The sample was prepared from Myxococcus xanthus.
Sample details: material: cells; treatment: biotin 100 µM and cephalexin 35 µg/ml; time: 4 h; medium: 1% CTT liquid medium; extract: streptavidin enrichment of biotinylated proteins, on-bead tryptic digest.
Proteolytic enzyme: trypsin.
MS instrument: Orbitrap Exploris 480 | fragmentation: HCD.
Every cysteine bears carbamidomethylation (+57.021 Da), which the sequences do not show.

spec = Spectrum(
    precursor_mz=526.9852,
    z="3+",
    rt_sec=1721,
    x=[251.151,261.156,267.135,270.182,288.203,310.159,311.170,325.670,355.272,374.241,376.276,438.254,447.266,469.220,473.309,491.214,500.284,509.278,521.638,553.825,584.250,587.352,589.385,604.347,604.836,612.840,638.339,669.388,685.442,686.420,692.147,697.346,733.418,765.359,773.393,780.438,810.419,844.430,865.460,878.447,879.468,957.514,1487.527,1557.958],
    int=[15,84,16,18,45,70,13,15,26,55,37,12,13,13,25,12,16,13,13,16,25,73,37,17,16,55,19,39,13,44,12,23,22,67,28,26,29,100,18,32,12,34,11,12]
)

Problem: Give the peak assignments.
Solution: 261.16 is y3 +GGK | 374.24 is y4 +L | 473.31 is y5 +V | 587.35 is y6 +N | 686.42 is y7 +V | 612.84 is y10²⁺ +PSK[+226.0776] | 669.39 is y11²⁺ +L | 355.27 is b3 +LKL | 270.18 is b5²⁺ +PS | 447.27 is b6²⁺ +K[+226.0776] | 553.83 is b8²⁺ +VN

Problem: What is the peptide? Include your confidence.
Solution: LKLPSK[+226.0776]VNVLGGK (prob. 0.85)